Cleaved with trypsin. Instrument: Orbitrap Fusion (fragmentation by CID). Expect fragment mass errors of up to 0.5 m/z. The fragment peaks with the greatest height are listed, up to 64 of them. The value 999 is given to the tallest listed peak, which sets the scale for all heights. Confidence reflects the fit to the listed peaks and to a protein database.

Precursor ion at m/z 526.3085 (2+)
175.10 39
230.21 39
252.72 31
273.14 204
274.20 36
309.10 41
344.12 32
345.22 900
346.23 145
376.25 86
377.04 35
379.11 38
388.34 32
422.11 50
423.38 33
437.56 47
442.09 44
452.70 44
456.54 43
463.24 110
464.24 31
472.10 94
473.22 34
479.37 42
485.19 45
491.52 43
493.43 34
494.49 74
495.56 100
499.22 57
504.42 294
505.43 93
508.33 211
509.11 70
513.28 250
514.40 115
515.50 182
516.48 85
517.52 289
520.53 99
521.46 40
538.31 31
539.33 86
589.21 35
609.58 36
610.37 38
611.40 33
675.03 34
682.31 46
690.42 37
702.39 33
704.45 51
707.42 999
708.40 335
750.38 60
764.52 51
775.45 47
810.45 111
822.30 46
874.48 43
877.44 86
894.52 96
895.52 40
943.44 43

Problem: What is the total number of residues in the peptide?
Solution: It contains 8 residues.

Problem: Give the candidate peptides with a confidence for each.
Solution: (tmt)-DPAPPGLR
Confidence: 0.99
Not ruled out: -

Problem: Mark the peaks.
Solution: 175.10 (y1), 345.22 (y3 or b1), 513.28 (b3), 514.40 (b3 iso1), 517.52 (precursor-H2O^2), 539.33 (y5), 707.42 (y7), 708.40 (y7 iso1), 764.52 (b6), 877.44 (b7)